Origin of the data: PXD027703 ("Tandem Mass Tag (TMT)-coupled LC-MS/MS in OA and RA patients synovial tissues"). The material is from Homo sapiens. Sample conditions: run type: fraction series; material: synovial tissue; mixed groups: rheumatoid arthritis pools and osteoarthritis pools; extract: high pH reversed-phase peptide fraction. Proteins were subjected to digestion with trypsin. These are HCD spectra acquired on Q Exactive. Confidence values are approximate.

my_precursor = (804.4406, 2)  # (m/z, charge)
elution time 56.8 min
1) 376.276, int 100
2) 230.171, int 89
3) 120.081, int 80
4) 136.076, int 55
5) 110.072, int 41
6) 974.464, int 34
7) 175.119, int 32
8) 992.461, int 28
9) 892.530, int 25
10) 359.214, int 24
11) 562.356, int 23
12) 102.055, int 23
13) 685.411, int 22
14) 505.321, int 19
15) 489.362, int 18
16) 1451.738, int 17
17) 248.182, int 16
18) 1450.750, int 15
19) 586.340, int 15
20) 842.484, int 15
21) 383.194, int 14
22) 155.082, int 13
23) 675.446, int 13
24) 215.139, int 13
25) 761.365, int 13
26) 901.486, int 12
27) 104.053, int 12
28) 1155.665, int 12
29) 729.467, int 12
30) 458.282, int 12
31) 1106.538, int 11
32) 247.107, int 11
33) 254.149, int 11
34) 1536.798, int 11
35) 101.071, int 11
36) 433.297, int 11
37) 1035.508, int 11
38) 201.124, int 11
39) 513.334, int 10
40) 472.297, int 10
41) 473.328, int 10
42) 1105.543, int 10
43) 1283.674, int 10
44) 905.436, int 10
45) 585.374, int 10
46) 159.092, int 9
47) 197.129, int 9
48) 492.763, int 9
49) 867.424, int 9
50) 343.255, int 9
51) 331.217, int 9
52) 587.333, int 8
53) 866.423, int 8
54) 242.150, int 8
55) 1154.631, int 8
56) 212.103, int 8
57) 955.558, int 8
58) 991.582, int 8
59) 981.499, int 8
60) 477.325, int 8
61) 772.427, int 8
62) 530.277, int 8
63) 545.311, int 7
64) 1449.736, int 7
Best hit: (+229.16)-ELLQELAEFMR
Est. probability: 99%
Calculated monoisotopic mass: 1606.8592 Da
Precursor error: +4.6 ppm
Matched intensity: 27%
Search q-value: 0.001
Neutral mass: 1606.867 Da
Order not shown by the fragments: L3-E5, L6-M10
Peak labels:
| m/z | ion |
|---|---|
| 101.071 | imm(Q) |
| 102.055 | imm(E) |
| 104.053 | imm(M) |
| 120.081 | imm(F) |
| 175.119 | y1 |
| 230.171 | whole tag |
| 331.217 | a1 |
| 359.214 | b1 |
| 472.297 | b2 |
| 842.484 | b5 |